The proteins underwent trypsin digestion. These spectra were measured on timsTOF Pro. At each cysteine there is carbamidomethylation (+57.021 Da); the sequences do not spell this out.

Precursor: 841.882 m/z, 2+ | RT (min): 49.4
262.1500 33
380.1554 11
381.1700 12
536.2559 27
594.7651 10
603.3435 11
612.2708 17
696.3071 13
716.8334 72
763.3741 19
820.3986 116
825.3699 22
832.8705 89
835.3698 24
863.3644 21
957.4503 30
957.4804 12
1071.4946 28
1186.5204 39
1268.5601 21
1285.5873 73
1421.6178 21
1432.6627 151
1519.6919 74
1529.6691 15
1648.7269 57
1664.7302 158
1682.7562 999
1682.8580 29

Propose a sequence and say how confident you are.
YSFVDNHGCLLDSR (99%)

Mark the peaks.
262.1500 -> y2, 603.3435 -> y5, 763.3741 -> y6, 820.3986 -> y7, 957.4503 -> y8, 1071.4946 -> y9, 536.2559 -> y9++, 1186.5204 -> y10, 1285.5873 -> y11, 1432.6627 -> y12, 716.8334 -> y12++, 1519.6919 -> y13, 612.2708 -> b5, 863.3644 -> b7, 1421.6178 -> b12, 1268.5601 -> y11-NH3, 380.1554 -> b3-H2O, 835.3698 -> a7, 832.8705 -> precursor-H2O++, 1682.7562 -> precursor

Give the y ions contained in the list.
y2, y5, y6, y7, y8, y9, y10, y11, y12 and y13.